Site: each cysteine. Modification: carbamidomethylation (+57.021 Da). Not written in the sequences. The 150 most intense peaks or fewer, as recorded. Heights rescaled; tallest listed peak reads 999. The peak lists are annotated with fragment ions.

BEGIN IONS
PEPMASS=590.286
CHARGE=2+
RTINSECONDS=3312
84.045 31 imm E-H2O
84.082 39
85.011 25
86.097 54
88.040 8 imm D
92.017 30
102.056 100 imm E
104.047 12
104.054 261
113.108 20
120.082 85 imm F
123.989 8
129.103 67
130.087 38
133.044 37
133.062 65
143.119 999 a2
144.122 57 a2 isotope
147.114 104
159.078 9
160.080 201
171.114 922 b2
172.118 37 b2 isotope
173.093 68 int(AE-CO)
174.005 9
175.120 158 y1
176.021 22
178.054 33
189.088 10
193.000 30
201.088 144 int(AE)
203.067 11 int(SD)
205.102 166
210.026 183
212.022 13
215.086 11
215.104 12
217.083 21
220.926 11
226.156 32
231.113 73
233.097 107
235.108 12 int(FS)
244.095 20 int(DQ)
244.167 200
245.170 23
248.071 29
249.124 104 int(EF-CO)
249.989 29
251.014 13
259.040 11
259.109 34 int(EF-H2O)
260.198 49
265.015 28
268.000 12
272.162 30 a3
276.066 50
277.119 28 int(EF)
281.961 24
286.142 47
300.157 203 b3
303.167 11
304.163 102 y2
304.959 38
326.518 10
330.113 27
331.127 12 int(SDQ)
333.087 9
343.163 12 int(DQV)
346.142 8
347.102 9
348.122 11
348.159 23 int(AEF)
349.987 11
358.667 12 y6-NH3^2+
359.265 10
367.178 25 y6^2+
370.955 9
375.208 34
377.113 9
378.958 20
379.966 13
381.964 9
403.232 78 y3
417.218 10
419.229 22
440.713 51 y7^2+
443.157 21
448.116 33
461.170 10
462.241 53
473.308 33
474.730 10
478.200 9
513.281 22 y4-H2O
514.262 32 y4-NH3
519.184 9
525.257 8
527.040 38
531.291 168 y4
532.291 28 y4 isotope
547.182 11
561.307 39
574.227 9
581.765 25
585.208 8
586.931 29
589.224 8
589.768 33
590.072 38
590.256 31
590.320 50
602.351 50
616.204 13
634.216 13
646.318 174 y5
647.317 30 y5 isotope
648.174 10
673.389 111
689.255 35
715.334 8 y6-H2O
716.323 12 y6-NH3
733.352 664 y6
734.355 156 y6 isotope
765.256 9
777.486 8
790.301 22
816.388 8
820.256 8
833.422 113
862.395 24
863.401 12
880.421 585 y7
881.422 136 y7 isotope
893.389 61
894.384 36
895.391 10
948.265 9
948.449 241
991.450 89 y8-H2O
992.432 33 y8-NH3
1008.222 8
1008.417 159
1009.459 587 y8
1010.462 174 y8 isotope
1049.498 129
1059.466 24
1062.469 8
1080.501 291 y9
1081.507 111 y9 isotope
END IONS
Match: VAEFSDQVER [secure, 99%]
Modified residues: none; Calculated mass: 1178.5568 Da; Explained intensity: 62%; Cleavages seen: 9 of 9; Observed mass: 1178.557 Da
Further peaks fit a co-eluting peptide: MTDCAENVLK (2+, m/z 590.77): y1 147.114, b2 233.097, y2 260.198, b3 348.122, y3 359.265, y4 473.308, y5 602.351, y6 673.389, y7 833.422, y8 948.449, y9 1049.498

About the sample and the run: The digest was prepared with trypsin. Recorded on Q Exactive.